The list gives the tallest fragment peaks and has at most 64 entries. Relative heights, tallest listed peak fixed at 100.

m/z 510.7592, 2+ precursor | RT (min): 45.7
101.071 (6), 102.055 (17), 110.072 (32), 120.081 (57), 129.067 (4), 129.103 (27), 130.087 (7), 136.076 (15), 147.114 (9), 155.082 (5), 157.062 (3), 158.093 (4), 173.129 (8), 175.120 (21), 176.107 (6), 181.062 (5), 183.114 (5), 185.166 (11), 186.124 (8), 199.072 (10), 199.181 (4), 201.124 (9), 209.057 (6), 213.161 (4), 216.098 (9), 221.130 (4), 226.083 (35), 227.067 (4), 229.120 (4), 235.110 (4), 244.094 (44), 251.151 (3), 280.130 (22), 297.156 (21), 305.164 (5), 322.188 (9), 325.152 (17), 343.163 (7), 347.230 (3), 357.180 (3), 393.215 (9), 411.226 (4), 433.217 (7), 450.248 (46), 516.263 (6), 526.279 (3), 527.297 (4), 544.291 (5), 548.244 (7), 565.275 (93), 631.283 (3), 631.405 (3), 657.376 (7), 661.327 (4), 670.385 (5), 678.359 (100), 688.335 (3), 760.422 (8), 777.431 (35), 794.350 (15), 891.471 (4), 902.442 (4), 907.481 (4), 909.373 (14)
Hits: {"ENVLDQFR": "99%"}
Elemental formula: C44H69N13O15
Monoisotopic mass: 1019.5036 Da
Explained intensity: 64%
Cleavages seen: 7 of 7
Protein match: Protein SEY1 (SEY1, Q99287)
Species: Saccharomyces cerevisiae
Order not fixed by the main ion series: none
Matched peaks:
101.071 6 imm. Q
102.055 17 a1
110.072 32 ?
120.081 57 imm. F
129.067 4 ?
129.103 27 ?
130.087 7 ?
136.076 15 ?
147.114 9 ?
155.082 5 ?
157.062 3 ?
158.093 4 y1-NH3
173.129 8 ?
175.120 21 y1
176.107 6 ?
181.062 5 ?
183.114 5 ?
185.166 11 int(VL-CO)
186.124 8 ?
199.072 10 ?
199.181 4 ?
201.124 9 int(LD-CO)
209.057 6 ?
213.161 4 int(VL)
216.098 9 a2
221.130 4 ?
226.083 35 b2-H2O
227.067 4 b2-NH3
229.120 4 int(LD)
235.110 4 ?
244.094 44 b2
251.151 3 ?
280.130 22 ?
297.156 21 ?
305.164 5 y2-NH3
322.188 9 y2
325.152 17 b3-H2O
343.163 7 b3
347.230 3 ?
357.180 3 int(LDQ)
393.215 9 ?
411.226 4 ?
433.217 7 y3-NH3
450.248 46 y3
516.263 6 ?
526.279 3 ?
527.297 4 ?
544.291 5 ?
548.244 7 y4-NH3
565.275 93 y4
631.283 3 ?
631.405 3 ?
657.376 7 ?
661.327 4 y5-NH3
670.385 5 ?
678.359 100 y5
688.335 3 ?
760.422 8 ?
777.431 35 y6
794.350 15 ?
891.471 4 y7
902.442 4 ?
907.481 4 ?
909.373 14 ?

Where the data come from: The sample is from Saccharomyces cerevisiae. Conditions of this sample: material: mitochondria; method: Orbitrap Exploris 480, DDA positive mode. Digested with trypsin.